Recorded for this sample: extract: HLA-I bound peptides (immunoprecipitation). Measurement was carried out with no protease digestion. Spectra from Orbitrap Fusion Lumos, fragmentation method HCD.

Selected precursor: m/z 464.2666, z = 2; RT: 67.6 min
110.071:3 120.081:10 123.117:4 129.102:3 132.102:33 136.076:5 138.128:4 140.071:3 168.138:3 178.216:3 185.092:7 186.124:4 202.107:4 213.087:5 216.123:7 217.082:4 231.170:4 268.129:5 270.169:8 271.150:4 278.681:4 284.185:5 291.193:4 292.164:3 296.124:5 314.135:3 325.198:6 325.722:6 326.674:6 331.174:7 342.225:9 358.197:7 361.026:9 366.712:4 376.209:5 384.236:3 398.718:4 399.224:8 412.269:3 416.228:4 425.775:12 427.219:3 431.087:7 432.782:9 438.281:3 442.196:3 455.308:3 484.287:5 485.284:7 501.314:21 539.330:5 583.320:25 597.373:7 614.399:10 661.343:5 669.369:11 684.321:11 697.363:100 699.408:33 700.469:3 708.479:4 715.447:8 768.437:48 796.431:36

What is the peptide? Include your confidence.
{"(pyro)-QTTLRNVL": 0.99}

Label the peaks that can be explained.
132.102 is y1 | 185.092 is a2 | 213.087 is b2 | 231.170 is y2 | 271.150 is internal-RN | 292.164 is b5^2+ | 296.124 is b3-H2O | 314.135 is b3 | 384.236 is internal-LRN | 398.718 is b7^2+ | 399.224 is a4 | 427.219 is b4 | 484.287 is y4-NH3 | 485.284 is internal-TLRN | 501.314 is y4 | 583.320 is b5 | 597.373 is y5-NH3 | 614.399 is y5 | 669.369 is a6 | 697.363 is b6 | 715.447 is y6 | 768.437 is a7 | 796.431 is b7